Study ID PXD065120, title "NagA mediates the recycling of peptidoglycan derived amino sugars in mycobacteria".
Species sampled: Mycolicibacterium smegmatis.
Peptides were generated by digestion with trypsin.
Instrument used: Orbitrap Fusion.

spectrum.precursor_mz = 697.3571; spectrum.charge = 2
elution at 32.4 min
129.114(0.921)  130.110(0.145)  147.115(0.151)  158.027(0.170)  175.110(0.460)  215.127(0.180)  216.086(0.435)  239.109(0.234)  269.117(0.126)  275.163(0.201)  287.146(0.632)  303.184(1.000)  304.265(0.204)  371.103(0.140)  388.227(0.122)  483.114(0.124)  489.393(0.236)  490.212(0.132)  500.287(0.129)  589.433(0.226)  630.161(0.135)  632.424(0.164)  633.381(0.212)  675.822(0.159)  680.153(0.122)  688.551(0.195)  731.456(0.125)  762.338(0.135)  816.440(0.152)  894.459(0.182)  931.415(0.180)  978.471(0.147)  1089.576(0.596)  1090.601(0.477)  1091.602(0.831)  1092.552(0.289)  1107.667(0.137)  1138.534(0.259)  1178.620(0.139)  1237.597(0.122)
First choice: VRDEYVLTDAGR - strong, 90%
Molecular formula: C59H96N18O21 | Theoretical neutral mass: 1392.6997 Da | Share of listed intensity explained: 22% | Bond coverage: 3 of 11 | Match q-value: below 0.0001 | Precursor neutral mass: 1392.700 Da
Identified fragments: 129.114 -> imm. R, 303.184 -> y3, 894.459 -> y8, 1138.534 -> y10